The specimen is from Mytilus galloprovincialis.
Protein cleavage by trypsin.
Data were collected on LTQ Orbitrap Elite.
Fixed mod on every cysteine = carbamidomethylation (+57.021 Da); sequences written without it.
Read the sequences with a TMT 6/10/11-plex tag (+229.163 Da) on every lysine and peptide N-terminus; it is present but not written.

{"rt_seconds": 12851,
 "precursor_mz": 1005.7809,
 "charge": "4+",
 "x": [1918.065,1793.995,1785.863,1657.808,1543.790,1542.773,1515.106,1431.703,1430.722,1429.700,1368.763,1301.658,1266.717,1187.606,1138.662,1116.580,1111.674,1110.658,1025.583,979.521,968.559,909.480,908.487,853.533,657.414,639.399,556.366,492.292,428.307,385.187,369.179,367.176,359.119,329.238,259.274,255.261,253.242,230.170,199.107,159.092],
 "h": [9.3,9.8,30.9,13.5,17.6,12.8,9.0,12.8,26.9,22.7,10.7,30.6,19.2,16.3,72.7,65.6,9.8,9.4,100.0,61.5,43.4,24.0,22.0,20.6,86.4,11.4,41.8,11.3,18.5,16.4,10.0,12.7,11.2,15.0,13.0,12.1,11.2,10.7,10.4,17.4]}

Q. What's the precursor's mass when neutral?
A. Using (m/z − 1.00728) × 4, the mass is 4019.094 Da.

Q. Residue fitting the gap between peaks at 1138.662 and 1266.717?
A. Observed 128.055, residue mass 128.059, matched to glutamine (Q).

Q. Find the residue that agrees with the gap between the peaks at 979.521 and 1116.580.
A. Observed 137.059, residue mass 137.059, matched to histidine (H).

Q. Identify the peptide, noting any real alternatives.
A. VVQTPVDGIQTPTWILAADGADIQNAHASLSEIGFR
ID confidence: very strong

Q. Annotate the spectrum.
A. y4 at 492.292, y8 at 908.487, y9 at 979.521, y10 at 1116.580, y11 at 1187.606, y12 at 1301.658, y13 at 1429.700, y15 at 1657.808, b1 at 329.238, b2 at 428.307, b3 at 556.366, b4 at 657.414, b6 at 853.533, b7 at 968.559, b8 at 1025.583, b9 at 1138.662, b10 at 1266.717, b4-H2O at 639.399, int. TP at 199.107, int. DGAD at 359.119, int. PTW-H2O at 367.176, int. PVDG at 369.179, int. PTW at 385.187, imm(W) at 159.092, whole tag at 230.170